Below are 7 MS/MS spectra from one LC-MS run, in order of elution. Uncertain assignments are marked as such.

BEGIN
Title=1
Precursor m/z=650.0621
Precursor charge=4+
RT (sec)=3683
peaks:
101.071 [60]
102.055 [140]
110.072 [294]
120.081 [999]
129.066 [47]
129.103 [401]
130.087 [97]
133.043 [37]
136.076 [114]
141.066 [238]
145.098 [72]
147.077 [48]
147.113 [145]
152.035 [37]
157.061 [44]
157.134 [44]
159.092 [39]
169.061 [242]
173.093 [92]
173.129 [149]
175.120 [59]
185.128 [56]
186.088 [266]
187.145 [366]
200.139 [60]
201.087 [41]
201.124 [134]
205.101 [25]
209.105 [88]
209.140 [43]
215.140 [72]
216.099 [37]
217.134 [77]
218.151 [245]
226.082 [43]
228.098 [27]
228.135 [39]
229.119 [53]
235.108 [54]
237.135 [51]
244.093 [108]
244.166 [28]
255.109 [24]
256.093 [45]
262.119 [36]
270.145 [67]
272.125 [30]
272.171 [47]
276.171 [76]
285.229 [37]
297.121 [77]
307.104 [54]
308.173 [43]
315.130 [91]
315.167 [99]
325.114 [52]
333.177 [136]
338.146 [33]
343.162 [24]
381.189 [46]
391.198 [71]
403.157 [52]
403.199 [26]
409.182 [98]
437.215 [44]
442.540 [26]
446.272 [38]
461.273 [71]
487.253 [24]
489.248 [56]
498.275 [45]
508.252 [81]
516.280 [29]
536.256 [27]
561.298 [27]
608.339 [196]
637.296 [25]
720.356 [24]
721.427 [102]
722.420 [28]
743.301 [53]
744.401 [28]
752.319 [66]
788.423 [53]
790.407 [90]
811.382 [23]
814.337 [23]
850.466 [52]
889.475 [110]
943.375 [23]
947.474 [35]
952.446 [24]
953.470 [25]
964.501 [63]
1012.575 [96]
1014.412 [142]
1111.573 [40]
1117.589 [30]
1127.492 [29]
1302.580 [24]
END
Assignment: ANSSIAEAHVEDFDFNEIFKDAK
Probability correct: 90%
Intensity explained: 50%; Observed mass: 2596.219 Da; Residues whose order the peaks leave open: A1-N2, S3-D14
Peak labels:
102.06 immonium E
110.07 immonium H
120.08 immonium F
129.10 y1-H2O+
130.09 y1-NH3+
147.11 y1+
169.06 b2-NH3+
186.09 b2+
200.14 y2-H2O+
201.12 y2-NH3+
218.15 y2+
255.11 b3-H2O+
256.09 b3-NH3+
272.13 int. AEA
308.17 int. AHV
315.17 y3-H2O+
333.18 y3+
338.15 int. EAH
391.20 int. FKD
409.18 int. AEAH
437.22 int. EAHV
461.27 y4+
608.34 y5+
721.43 y6+
850.47 y7+
947.47 y8-NH3+
964.50 y8+
1111.57 y9+
Likely interfering peptide: TLPFGTLVEVTNLDNGKK (3+), giving b2+ 215.14, y4+ 446.27, b5+ 516.28, y5+ 561.30, y7+ 788.42, y8+ 889.48, y10+ 1117.59

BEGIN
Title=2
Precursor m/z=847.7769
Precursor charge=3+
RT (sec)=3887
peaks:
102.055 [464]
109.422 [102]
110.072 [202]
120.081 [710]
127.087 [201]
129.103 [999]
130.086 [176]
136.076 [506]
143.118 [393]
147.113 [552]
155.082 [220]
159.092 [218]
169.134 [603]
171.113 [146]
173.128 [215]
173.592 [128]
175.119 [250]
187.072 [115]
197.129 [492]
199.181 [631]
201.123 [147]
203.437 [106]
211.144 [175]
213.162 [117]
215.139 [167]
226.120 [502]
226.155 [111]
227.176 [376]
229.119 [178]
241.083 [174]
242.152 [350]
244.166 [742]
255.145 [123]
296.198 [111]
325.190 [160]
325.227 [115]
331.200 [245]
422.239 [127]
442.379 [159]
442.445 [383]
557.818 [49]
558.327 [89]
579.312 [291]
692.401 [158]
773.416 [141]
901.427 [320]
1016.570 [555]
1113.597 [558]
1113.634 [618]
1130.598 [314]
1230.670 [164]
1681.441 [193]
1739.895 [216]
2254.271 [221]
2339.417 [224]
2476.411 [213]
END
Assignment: IIFMDHGSIVEEGPPQVIFTSPK
Probability correct: 90%
Intensity explained: 46%; Observed mass: 2540.309 Da; Residues whose order the peaks leave open: F3-S8, I9-G13, P15-V17, F19-T20
Peak labels:
102.06 immonium E
110.07 immonium H
120.08 immonium F
129.10 y1-H2O+
130.09 y1-NH3+
147.11 y1+
199.18 a2+
226.16 y2-H2O+
227.18 b2+
244.17 y2+
325.19 int. PQV
331.20 y3+
422.24 int. PPQV
579.31 y5+
692.40 y6+
901.43 b8+
1016.57 y9+
1113.63 y10+

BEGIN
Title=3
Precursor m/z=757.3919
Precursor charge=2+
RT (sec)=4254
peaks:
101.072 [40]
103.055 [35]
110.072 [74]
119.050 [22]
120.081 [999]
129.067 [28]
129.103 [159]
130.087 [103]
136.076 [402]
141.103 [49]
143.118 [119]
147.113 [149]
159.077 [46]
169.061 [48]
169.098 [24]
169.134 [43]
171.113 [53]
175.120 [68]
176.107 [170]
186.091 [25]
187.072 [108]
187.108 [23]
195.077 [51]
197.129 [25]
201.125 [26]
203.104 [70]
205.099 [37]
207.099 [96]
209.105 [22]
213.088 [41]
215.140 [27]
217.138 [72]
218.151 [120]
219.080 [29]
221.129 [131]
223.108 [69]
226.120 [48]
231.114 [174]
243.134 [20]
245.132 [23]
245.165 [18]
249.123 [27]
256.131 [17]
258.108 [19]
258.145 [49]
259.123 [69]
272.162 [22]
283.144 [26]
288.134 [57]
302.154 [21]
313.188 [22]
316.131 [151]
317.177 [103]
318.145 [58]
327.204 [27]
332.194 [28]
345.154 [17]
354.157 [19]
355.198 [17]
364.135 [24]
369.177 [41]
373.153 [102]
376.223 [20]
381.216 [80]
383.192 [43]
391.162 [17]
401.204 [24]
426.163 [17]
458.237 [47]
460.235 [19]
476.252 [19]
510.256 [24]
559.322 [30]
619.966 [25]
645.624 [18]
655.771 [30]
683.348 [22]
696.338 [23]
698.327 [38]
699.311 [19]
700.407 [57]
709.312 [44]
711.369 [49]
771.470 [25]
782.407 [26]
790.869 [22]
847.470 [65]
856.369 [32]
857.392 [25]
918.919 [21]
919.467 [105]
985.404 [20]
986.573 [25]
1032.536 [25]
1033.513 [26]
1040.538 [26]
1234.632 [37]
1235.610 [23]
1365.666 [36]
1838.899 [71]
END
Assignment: MSYFDVLVNINAK
Probability correct: 99%
Intensity explained: 35%; Observed mass: 1512.769 Da; Residues whose order the peaks leave open: M1-S2, Y3-V6, L7-V8, N9-I10
Peak labels:
120.08 immonium F
129.10 y1-H2O+
130.09 y1-NH3+
136.08 immonium Y
147.11 y1+
201.13 y2-NH3+
218.15 y2+
219.08 b2+
327.20 int. LVN
332.19 y3+
364.14 b3-H2O+
559.32 y5+
771.47 y7+

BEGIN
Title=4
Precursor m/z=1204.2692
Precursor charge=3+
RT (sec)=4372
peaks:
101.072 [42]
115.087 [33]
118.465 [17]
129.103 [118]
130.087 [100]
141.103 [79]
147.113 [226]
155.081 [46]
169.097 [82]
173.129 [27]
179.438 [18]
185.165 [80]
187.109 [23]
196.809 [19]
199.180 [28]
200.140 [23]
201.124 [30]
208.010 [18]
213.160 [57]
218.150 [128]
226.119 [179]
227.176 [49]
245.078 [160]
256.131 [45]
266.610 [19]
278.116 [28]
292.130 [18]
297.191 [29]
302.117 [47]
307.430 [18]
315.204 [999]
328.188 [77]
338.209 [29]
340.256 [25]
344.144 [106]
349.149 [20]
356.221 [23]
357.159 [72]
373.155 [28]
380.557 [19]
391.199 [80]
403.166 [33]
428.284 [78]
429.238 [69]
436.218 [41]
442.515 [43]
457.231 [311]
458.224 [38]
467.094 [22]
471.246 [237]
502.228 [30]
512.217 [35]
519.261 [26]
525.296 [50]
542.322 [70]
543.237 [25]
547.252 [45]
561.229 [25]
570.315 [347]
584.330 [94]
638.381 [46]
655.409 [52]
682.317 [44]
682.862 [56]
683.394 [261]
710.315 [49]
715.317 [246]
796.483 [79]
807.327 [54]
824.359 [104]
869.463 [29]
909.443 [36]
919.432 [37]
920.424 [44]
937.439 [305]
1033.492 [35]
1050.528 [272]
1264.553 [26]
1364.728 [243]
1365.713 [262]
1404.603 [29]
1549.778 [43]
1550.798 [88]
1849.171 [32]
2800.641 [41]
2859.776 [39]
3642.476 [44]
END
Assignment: IVDEILLGEGMPQMTSM[Oxidation]TVGQPGTYQYNLIPAK
Probability correct: 35%
Could also be: IVDEILLGEGM[Oxidation]PQMTSMTVGQPGTYQYNLIPAK, 30%; IVDEILLGEGMPQM[Oxidation]TSMTVGQPGTYQYNLIPAK, 25%
Same sequence; the site is what is uncertain.
Observed mass: 3609.786 Da
Peak labels, assuming the first:
101.07 immonium Q
129.10 y1-H2O+
130.09 y1-NH3+
141.10 int. PA-CO
147.11 y1+
155.08 int. PG
169.10 int. PA
185.17 a2+
199.18 int. IL-CO
200.14 y2-H2O+
201.12 y2-NH3+
213.16 b2+
218.15 y2+
226.12 int. PQ
227.18 int. IL
245.08 int. DE
256.13 int. PGT
278.12 int. YN
292.13 int. YQ
297.19 y3-H2O+
315.20 y3+
328.19 b3+
338.21 int. EIL-H2O
344.14 int. VDE
356.22 int. EIL
357.16 int. MPQ
391.20 int. YNL
428.28 y4+
429.24 a4+
457.23 b4+
471.25 int. DEIL
519.26 int. QYNL
542.32 a5+
547.25 int. PGTYQ
570.32 b5+
655.41 y6+
682.86 y12++
683.39 b6+
710.32 int. PGTYQY
796.48 b7+
1364.73 y12+

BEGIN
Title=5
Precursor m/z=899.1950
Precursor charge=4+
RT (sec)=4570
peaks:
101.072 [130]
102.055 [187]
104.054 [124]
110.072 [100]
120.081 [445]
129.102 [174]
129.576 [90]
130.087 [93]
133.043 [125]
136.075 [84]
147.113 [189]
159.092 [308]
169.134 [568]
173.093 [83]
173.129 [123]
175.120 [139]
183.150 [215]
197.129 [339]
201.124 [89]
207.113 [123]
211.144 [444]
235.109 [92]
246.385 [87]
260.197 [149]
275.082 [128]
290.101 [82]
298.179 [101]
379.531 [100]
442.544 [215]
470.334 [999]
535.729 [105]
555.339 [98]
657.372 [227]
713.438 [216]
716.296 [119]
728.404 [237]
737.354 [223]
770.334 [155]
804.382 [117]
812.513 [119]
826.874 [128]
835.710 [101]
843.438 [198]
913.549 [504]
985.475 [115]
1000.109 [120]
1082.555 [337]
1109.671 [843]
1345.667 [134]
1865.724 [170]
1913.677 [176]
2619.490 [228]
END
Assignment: ADDGKLHPVTGDMDSIMAGLNC[Carbamidomethyl]GEPVTVGWPILK
Probability correct: 90%
Intensity explained: 62%; Observed mass: 3592.751 Da; Residues whose order the peaks leave open: A1-H7, P8-S15, M17-E24, P25-V26, G29-W30, P31-I32
Peak labels:
102.06 immonium E
104.05 immonium M
110.07 immonium H
129.10 y1-H2O+
130.09 y1-NH3+
133.04 immonium C(cam)
147.11 y1+
159.09 immonium W
169.13 int. PV-CO
173.13 int. VT-CO
183.15 int. PI-CO
197.13 int. PV
201.12 int. VT
211.14 int. PI
235.11 b5-H2O++
260.20 y2+
275.08 int. NC[Carbamidomethyl]
470.33 y4+
555.34 y10++
713.44 y6+
737.35 b7+
770.33 b15++
812.51 y7+
826.87 b16++
913.55 y8+
1109.67 y10+

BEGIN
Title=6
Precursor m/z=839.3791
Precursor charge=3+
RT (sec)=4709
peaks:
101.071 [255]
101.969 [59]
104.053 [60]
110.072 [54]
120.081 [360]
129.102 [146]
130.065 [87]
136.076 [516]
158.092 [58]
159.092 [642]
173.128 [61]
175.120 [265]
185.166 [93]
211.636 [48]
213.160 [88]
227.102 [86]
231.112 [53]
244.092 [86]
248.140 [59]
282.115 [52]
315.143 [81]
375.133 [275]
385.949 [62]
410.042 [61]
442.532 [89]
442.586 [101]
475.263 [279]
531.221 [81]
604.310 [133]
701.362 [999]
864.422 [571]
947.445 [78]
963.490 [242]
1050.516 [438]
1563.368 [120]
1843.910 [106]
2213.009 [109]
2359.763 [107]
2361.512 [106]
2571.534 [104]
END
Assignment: MDQFWDSWQELSVYPESAAAR
Probability correct: 90%
Intensity explained: 75%; Observed mass: 2515.115 Da; Residues whose order the peaks leave open: M1-Q3, F4-L11, S17-A20
Peak labels:
101.07 immonium Q
104.05 immonium M
120.08 immonium F
136.08 immonium Y
158.09 y1-NH3+
159.09 immonium W
175.12 y1+
227.10 int. PE
244.09 int. DQ
315.14 int. WQ
375.13 b3+
475.26 y5+
531.22 int. SWQE
604.31 y6+
701.36 y7+
864.42 y8+
963.49 y9+
1050.52 y10+

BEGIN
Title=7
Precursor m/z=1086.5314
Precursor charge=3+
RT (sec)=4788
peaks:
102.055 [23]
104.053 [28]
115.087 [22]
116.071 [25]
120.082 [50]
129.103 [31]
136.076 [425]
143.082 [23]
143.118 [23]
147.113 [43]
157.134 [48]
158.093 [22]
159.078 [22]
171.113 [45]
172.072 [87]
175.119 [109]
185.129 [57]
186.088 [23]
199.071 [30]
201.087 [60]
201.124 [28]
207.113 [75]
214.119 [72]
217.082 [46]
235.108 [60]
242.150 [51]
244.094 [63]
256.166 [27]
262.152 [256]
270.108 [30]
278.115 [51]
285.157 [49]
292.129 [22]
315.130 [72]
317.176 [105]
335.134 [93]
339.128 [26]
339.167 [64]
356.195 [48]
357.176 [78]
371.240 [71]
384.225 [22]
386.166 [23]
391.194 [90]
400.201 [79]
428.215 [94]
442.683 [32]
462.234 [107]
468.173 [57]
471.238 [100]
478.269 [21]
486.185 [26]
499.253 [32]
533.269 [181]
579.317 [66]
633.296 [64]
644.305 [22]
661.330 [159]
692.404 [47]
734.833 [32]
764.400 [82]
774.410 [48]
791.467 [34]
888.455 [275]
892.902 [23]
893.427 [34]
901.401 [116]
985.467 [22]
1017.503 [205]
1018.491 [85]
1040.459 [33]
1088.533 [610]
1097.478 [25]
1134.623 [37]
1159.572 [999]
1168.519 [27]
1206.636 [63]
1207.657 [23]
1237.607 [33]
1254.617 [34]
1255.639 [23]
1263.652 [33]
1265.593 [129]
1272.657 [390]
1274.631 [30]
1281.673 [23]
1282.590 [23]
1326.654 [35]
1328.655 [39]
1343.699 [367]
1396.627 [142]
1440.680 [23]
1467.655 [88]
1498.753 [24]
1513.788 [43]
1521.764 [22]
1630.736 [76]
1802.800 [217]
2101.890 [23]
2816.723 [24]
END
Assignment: ADLGAYQNRFEMAYNGIAIAAENLQAAESR
Probability correct: 95%
Intensity explained: 76%; Observed mass: 3256.572 Da; Residues whose order the peaks leave open: A1-G4, Y6-E11
Peak labels:
102.06 immonium E
104.05 immonium M
115.09 int. AA-CO
120.08 immonium F
136.08 immonium Y
143.08 int. AA
143.12 int. LG-CO
157.13 int. IA-CO
158.09 y1-NH3+
159.08 a2+
171.11 int. LG
172.07 int. NG
175.12 y1+
185.13 int. IA
199.07 int. ES-H2O
201.09 int. AE
207.11 int. AY-CO
217.08 int. ES
235.11 int. AY
242.15 int. LQ
244.09 int. EN
256.17 int. AIA
262.15 y2+
278.12 int. YN
285.16 int. NGI
292.13 int. YQ
315.13 int. AEN
335.13 int. YNG
339.17 b4-H2O+
356.20 int. NLQ
357.18 b4+
384.23 int. LQAA
386.17 int. AAEN
391.19 y3+
428.22 b5+
462.23 y4+
533.27 y5+
633.30 b11++
644.31 y6-NH3+
661.33 y6+
774.41 y7+
888.46 y8+
901.40 b16++
1017.50 y9+
1088.53 y10+
1159.57 y11+
1255.64 y12-NH3+
1265.59 b11+
1272.66 y12+
1326.65 y13-NH3+
1343.70 y13+
1396.63 b12+
1467.66 b13+
1513.79 y15+
1630.74 b14+
Likely interfering peptide: NVWAIGVDSDQYEDGIYAEGQSAVLTSMIK (3+), giving y1+ 147.11, b2+ 214.12, b3+ 400.20, b4+ 471.24, y4+ 478.27, y5+ 579.32, y6+ 692.40, y7+ 791.47, y11+ 1134.62

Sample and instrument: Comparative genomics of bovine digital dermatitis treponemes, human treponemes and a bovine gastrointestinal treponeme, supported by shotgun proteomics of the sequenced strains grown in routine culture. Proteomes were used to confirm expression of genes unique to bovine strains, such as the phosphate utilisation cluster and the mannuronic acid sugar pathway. Conditions of this sample: material: cell pellet. Digestion protease: trypsin. Recorded on Q Exactive.